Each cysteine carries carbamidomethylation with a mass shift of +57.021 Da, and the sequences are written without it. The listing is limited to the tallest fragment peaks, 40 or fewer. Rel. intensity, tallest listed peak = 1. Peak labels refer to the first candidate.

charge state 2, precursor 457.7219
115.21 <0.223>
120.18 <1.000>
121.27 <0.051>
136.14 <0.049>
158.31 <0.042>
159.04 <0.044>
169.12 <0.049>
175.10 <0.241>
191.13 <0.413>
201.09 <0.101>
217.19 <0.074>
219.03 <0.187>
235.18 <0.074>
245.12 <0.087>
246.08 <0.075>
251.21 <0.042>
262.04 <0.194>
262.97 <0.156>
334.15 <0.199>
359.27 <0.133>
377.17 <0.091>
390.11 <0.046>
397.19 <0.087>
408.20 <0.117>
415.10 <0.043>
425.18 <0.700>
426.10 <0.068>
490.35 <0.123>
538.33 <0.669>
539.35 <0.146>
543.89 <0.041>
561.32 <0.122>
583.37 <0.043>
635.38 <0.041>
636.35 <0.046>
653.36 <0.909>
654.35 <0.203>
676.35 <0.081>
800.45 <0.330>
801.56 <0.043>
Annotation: {"immonium F": 120.18, "y5": 653.36, "y3": 425.18, "y4": 538.33, "y6": 800.45, "y1": 175.10, "b1": 115.21, "y5 isotope": 654.35, "y2 or b2": 262.04, "y4 isotope": 539.35, "b3-H2O": 359.27, "b4": 490.35, "y3-NH3": 408.20, "b3": 377.17, "y2-NH3 or b2-NH3": 245.12, "y3 isotope": 426.10, "immonium Y": 136.14, "y5-NH3": 636.35, "y6 isotope": 801.56}
Candidates:
1) [+43.0058]-AFDIYSR - 0.90
Mods: carbamylation on the N-terminus | Chemical formula: C41H59N11O13 | Calculated mass: 913.4294 Da | Mass error: -0.1 ppm | Bonds covered: 5 of 6 | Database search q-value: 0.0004 | Organism: Methylorubrum extorquens | Precursor neutral mass: 913.429 Da | Order taken from the database: Y5-S6

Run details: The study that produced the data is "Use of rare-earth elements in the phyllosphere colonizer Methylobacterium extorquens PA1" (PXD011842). The sample was sourced from Methylorubrum extorquens PA1. The sample: strain: PA1; material: bacterial cells. The protease here was trypsin. The spectra come from Orbitrap Fusion, and fragmentation was by HCD. The fragment scans are low resolution (about ±0.5 m/z).